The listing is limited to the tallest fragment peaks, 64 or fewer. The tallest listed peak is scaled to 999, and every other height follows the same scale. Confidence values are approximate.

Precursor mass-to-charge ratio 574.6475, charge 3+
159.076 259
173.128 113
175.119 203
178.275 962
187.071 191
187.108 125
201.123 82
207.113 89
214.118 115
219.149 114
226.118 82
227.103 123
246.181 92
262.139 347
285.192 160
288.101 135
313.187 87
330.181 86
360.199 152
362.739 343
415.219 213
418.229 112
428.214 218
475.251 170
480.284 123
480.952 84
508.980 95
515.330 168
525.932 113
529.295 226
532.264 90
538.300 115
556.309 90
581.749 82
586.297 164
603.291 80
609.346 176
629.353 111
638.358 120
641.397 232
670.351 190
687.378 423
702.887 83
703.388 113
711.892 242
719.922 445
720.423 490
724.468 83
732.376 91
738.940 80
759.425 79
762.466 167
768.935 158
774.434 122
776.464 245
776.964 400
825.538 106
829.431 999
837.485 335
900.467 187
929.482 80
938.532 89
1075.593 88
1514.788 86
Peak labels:
246.181: y2 +VK
556.309: y4 +YF
837.485: y7 +PLA
938.532: y8 +T
1075.593: y9 +H
538.300: y9++
638.358: y11++ +SI
711.892: y12++ +F
187.071: b2 +DA
529.295: y9-H2O++
629.353: y11-H2O++
702.887: y12-H2O++
759.425: y13-H2O++
159.076: a2
703.388: y12-H2O++ isotope
Match: DALFSIHTPLAYFVK
Confidence in the match: confident, 99%
Formula: C84H124N18O21; Calculated mass: 1720.9188 Da; Precursor mass error: +1.1 ppm; Explained intensity: 19%; Bonds covered: 8 of 14; Taxon: Saccharomyces cerevisiae; Observed mass: 1720.921 Da; Specificity: one end was not made by the enzyme

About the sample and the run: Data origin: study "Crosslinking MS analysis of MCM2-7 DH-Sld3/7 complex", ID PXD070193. The biological material was derived from Saccharomyces cerevisiae. Sample details: run type: fraction series; material: purified MCM2-7 double hexamer-Sld3/Sld7 protein complex; treatment: BS3 crosslinking; dose: 5 mM BS3; extract: tryptic peptides, size exclusion enriched crosslinked peptides; fraction: SEC fraction 10. The proteins had been digested by trypsin. Spectrometer: Orbitrap Fusion Lumos.